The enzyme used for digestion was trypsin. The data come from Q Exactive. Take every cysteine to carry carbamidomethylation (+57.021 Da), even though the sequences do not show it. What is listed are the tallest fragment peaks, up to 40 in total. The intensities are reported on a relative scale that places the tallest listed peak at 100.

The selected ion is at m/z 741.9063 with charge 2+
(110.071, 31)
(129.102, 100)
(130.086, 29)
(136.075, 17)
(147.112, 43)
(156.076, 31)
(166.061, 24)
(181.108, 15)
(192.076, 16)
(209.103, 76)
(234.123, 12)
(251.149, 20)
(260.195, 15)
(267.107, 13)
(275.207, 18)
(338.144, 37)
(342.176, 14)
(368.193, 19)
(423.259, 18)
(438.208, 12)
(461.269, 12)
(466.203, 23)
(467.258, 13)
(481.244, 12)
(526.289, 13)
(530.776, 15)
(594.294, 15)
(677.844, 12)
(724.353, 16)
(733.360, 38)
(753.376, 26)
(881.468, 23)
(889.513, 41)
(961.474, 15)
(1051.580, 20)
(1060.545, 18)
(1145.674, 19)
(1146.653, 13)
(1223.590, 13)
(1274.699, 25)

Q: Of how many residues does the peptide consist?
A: The peptide has 14 residues.

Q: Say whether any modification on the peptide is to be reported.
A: Negative.

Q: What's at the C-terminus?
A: Lysine, K.

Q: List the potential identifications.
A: AHEGAKPAQAVYLK [0.99]

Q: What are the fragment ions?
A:
147.112: y1
260.195: y2
423.259: y3
889.513: y8
1145.674: y11
1274.699: y12
209.103: b2
338.144: b3
466.203: b5
594.294: b6
961.474: b10
481.244: b10^2+
1060.545: b11
530.776: b11^2+
129.102: y1-18
130.086: y1-17
181.108: a2
438.208: a5
267.107: internal HE
368.193: internal PAQA
467.258: internal PAQAV
110.071: imm(H)
136.075: imm(Y)

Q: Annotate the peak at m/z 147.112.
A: The ion observed at m/z 147.112 is y1. It represents the last residue (K), charge 1+.